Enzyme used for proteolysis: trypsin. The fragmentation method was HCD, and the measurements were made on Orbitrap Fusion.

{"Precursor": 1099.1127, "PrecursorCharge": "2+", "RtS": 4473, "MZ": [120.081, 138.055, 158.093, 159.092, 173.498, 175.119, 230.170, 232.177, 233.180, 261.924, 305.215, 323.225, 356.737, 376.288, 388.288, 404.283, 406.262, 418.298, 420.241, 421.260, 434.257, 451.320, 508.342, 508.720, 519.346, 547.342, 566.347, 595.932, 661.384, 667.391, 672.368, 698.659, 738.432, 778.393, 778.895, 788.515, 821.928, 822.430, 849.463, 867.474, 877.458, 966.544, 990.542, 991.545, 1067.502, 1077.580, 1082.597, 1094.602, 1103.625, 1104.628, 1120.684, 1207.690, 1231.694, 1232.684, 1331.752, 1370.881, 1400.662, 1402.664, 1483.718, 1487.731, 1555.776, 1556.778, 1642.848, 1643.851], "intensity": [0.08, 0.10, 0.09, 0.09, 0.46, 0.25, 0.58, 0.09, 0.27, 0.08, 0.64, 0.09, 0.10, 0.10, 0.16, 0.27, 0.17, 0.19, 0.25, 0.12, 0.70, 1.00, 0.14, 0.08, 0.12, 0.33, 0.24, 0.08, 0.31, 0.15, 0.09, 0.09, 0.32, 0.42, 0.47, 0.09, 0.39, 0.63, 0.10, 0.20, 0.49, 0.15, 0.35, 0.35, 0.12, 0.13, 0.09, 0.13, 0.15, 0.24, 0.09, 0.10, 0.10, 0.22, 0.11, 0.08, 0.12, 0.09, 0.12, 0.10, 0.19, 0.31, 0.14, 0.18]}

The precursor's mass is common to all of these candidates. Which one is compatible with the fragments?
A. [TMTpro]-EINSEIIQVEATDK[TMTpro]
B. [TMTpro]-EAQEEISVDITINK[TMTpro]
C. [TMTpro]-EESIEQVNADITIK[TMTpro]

Final answer: A, [TMTpro]-EINSEIIQVEATDK[TMTpro].

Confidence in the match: secure, 99%
Ions assigned: 451.320 -> y1 +K[TMTpro] | 566.347 -> y2 +D | 667.391 -> y3 +T | 738.432 -> y4 +A | 867.474 -> y5 +E | 966.544 -> y6 +V | 1094.602 -> y7 +Q | 1207.690 -> y8 +I | 434.257 -> b1 +[TMTpro]-E | 547.342 -> b2 +I | 661.384 -> b3 +N | 877.458 -> b5 +SE | 990.542 -> b6 +I | 1103.625 -> b7 +I | 1231.694 -> b8 +Q | 849.463 -> y5-H2O | 1077.580 -> y7-NH3 | 406.262 -> a1 | 519.346 -> a2 | 305.215 -> tag ion | 991.545 -> b6+i